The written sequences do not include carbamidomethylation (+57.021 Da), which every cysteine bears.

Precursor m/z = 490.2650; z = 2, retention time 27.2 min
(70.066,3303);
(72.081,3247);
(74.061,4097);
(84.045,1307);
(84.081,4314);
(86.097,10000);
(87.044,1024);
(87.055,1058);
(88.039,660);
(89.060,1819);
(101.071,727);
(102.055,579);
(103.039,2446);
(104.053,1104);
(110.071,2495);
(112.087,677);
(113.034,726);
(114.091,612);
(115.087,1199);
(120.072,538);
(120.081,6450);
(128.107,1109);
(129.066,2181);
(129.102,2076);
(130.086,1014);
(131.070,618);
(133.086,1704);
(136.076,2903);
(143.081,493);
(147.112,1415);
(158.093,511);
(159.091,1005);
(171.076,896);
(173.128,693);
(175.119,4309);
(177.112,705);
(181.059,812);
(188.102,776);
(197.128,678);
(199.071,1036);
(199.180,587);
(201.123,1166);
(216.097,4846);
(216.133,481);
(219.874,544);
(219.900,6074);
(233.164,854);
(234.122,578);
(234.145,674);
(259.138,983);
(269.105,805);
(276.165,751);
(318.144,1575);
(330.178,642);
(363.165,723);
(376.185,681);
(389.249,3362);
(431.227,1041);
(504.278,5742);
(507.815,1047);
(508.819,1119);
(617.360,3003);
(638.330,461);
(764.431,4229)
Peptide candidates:
* TNFIDLTR: near certain, 99%
Modified residues: none
Chemical formula: C43H70N12O14
Mass error: +2.0 ppm
Species: Plasmodium falciparum
Neutral mass: 978.515 Da
Annotated peaks: 175.12 y1 +R, 276.17 y2 +T, 389.25 y3 +L, 504.28 y4 +D, 617.36 y5 +I, 764.43 y6 +F, 216.10 b2 +TN, 363.17 b3 +F, 158.09 y1-NH3, 259.14 y2-NH3, 431.23 y7-NH3++, 199.07 b2-NH3, 74.06 a1, 188.10 a2, 376.19 internal FID, 86.10 immonium L/I, 87.06 immonium N, 88.04 immonium D, 112.09 immonium R-NH3, 120.08 immonium F

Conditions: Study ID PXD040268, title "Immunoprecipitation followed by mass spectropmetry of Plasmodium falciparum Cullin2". Sample source (organism): Plasmodium falciparum 3D7. Sample details: material: asexual blood-stage parasites (saponin-isolated); genotype: PfCullin-2-cDDHA knock-in (HA-tagged); treatment: bait PfCullin-2-HA; extract: anti-HA immunoprecipitate. Digest: trypsin. Fragmentation: HCD; instrument: Q Exactive HF.